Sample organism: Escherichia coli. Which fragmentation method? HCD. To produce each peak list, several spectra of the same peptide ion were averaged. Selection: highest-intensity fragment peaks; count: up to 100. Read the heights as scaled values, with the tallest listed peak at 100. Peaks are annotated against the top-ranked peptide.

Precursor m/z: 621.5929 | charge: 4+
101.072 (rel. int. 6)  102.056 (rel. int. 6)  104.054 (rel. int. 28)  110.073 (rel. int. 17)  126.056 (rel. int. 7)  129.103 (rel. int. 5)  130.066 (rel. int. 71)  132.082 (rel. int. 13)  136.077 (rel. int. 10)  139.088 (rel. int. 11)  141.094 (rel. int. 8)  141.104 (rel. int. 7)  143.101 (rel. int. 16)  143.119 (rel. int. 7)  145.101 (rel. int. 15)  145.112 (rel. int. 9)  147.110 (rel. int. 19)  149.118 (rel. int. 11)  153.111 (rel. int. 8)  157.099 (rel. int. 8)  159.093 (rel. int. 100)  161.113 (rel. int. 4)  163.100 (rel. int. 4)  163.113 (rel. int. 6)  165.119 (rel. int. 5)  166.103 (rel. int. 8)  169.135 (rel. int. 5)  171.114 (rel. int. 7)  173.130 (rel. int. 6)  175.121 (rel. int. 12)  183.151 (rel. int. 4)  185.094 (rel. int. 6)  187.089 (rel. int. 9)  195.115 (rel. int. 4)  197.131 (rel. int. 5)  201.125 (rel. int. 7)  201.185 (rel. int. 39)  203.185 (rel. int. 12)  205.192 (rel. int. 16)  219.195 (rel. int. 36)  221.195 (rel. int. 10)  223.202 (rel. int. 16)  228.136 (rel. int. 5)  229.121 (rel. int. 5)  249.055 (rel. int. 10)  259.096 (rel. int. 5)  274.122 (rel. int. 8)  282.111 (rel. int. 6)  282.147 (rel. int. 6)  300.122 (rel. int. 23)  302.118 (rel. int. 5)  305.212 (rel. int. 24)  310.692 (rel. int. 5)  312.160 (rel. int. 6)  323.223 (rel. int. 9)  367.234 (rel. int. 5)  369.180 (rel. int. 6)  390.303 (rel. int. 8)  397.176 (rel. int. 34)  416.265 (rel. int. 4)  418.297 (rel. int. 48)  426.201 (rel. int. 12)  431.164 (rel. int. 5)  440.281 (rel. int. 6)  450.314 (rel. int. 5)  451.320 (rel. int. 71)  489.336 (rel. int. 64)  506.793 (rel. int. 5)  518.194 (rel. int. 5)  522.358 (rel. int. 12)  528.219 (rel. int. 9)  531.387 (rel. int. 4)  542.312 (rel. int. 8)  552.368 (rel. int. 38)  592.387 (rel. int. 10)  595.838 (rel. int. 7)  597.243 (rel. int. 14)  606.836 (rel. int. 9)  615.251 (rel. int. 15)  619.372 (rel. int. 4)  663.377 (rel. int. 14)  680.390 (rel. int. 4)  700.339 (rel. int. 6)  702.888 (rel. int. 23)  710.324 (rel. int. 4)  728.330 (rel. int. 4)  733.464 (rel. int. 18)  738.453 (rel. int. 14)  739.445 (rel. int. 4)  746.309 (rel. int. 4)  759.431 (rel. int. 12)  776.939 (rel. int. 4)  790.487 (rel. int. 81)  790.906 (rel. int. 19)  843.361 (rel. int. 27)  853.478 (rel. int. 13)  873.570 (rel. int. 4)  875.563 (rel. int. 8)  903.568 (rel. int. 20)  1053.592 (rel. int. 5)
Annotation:
104.054: Imm-M
159.093: Imm-W
282.111: PSD-H2O internal
282.147: PPS internal
300.122: PSD internal
305.212: whole tag
390.303: a1
397.176: PPSD internal
418.297: b1
431.164: PSDM internal
451.320: y1
489.336: b2
518.194: PSDMS internal
528.219: PPSDM internal
552.368: y2
592.387: a3
615.251: PPSDMS internal
733.464: b4
738.453: y3
739.445: y3 iso1
790.487: b5
790.906: y11 2+
853.478: y4
875.563: a6
903.568: b6
1053.592: y6
Likeliest peptide: (+304.21)-IAMLGIPPSDMSIDWTK(+304.21)
Est. probability: 99%
Modified residues: an iTRAQ 8-plex tag on the N-terminus and an iTRAQ 8-plex tag on K17 | Protein: L-threonine 3-dehydrogenase (tdh, P07913) | Position in protein: 259-275 | Species: Escherichia coli